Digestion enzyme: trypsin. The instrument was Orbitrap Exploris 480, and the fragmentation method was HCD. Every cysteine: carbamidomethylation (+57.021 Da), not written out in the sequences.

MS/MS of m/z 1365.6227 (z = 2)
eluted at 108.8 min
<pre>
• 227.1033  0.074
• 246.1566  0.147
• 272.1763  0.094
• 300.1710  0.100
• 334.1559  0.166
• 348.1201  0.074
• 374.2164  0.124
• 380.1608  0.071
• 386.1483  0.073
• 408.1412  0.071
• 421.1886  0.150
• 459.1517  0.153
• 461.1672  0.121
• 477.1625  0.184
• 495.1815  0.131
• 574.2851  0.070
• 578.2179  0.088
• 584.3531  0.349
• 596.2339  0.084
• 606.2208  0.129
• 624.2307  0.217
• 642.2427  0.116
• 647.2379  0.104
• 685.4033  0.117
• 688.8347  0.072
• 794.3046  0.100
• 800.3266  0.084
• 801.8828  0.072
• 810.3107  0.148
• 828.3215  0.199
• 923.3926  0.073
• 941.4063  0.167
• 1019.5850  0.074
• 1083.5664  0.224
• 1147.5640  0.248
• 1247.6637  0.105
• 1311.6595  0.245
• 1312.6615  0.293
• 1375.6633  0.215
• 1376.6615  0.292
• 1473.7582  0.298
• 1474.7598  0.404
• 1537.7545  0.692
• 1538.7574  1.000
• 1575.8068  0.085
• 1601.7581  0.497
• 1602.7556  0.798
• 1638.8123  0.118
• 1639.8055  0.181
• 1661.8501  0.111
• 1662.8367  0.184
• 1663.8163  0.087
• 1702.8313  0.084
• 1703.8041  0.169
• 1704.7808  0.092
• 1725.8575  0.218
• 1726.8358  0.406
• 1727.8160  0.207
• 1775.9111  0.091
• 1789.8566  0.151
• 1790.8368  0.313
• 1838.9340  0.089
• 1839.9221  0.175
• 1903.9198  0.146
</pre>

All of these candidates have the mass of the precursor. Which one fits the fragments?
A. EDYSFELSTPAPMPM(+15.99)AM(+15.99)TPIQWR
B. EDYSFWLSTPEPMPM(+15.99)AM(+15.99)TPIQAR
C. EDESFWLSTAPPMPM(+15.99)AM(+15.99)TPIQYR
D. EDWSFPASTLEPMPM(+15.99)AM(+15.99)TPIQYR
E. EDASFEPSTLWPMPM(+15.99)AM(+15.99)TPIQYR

EDYSFWLSTPEPMPM(+15.99)AM(+15.99)TPIQAR, choice B. Compare the matched b and y ions: 3 for A, 11 for B, 1 for C, 0 for D and 0 for E.

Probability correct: 0.99
Fragment assignments: y2 246.1566, y3 374.2164, y5 584.3531, y6 685.4033, y10 1147.5640, y12 1375.6633, y14 1601.7581, b3 408.1412, b5 642.2427, b6 828.3215, b7 941.4063, y10-CH4SO 1083.5664, y12-CH4SO 1311.6595, y14-CH4SO 1537.7545, y15-CH4SO 1638.8123, b4-H2O 477.1625, b5-H2O 624.2307, b6-H2O 810.3107, b7-H2O 923.3926, a6 800.3266, internal SFW 421.1886, y12-CH4SO M+1 1312.6615, y12 M+1 1376.6615, y14-CH4SO M+1 1538.7574, y14 M+1 1602.7556, y15-CH4SO M+1 1639.8055